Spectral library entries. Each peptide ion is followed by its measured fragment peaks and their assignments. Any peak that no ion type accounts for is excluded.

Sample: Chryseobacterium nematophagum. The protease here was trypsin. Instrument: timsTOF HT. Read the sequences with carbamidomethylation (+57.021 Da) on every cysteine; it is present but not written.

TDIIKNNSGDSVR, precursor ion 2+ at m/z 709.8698
1) 330.163/5 (b3)
2) 361.222/2 (y3)
3) 415.259/2 (a4)
4) 443.250/2 (b4)
5) 480.235/1 (y9-17^2)
6) 545.289/5 (y10^2)
7) 601.829/4 (y11^2)
8) 620.299/4 (y6)
9) 667.378/1 (b6-18)
10) 734.348/5 (y7)
11) 799.433/1 (b7)
12) 831.368/1 (y8-17)
13) 848.390/17 (y8)
14) 959.459/3 (y9-17)
15) 976.484/21 (y9)
16) 1058.512/1 (b10)
17) 1089.566/4 (y10)
18) 1418.725/100 (prec)
Assignment confidence: 99%

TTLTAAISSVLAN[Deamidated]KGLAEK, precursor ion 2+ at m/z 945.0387
1) 399.228/2 (b4-18)
2) 417.240/3 (b4)
3) 470.260/2 (b5-18)
4) 488.266/3 (b5)
5) 517.301/3 (y5)
6) 541.301/4 (b6-18)
7) 559.310/4 (b6)
8) 644.397/4 (a7)
9) 645.383/1 (y6)
10) 654.383/5 (b7-18)
11) 672.396/5 (b7)
12) 741.418/2 (b8-18)
13) 759.428/1 (b8)
14) 760.422/3 (y7)
15) 787.448/6 (y16^2)
16) 828.458/2 (b9-18)
17) 831.453/4 (y8)
18) 843.988/2 (y17^2)
19) 927.514/4 (b10-18)
20) 936.028/2 (prec-18^2)
21) 1043.620/1 (y10)
22) 1130.649/3 (y11)
23) 1217.670/8 (y12)
24) 1330.768/7 (y13)
25) 1401.791/5 (y14)
26) 1472.833/2 (y15)
27) 1889.066/100 (prec)
Assignment confidence: 95%